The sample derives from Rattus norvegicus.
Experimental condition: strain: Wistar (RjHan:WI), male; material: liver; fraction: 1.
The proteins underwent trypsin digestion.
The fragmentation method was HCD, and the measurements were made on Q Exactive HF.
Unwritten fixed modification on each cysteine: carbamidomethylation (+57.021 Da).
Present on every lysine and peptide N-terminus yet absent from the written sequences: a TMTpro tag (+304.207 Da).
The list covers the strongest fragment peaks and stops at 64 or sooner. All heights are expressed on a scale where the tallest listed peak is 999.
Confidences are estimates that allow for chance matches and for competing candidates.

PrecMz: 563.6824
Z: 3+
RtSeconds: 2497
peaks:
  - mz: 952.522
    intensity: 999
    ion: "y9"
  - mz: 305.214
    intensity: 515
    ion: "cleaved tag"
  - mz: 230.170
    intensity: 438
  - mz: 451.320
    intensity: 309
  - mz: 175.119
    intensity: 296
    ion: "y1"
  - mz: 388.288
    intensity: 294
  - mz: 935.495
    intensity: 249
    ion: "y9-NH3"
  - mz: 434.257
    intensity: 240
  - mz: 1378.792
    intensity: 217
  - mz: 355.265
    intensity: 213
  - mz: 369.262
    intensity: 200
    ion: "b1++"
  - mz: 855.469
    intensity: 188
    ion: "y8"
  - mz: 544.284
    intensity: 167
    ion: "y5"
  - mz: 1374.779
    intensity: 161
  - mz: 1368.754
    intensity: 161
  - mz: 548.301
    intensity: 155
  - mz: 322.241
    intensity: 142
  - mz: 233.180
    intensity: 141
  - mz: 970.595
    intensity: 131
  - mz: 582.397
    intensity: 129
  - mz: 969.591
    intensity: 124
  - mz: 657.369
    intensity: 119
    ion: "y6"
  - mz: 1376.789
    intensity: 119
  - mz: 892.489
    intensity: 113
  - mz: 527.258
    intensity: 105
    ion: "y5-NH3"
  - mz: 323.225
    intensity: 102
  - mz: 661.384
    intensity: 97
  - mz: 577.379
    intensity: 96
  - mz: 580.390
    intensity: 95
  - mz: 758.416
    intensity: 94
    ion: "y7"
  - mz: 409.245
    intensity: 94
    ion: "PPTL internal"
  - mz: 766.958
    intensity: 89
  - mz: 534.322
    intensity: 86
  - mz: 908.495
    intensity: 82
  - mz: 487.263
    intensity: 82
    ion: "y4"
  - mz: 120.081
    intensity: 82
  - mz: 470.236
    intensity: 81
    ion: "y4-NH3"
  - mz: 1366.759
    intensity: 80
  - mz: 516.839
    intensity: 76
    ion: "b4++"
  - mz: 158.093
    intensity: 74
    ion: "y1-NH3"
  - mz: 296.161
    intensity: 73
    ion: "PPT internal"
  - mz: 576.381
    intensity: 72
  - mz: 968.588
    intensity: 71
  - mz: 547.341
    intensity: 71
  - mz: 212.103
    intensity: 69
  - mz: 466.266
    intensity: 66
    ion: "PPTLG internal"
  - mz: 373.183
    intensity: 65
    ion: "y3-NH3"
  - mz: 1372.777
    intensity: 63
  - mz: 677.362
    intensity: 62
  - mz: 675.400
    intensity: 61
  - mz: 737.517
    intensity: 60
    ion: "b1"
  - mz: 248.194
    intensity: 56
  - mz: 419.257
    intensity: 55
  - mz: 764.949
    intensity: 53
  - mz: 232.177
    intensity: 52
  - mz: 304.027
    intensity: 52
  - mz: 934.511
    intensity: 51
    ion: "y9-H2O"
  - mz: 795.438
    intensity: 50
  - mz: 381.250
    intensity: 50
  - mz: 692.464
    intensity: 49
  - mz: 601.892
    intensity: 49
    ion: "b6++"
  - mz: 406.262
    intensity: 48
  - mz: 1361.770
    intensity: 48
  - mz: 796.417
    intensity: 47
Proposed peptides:
#1 KPPTLGPNTR (99%)
Chemical formula: C63[13C]14H131N17[15N]4O20
Explained intensity: 43%
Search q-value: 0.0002
Neutral mass: 1688.025 Da
Residues whose order the peaks leave open: P7-T9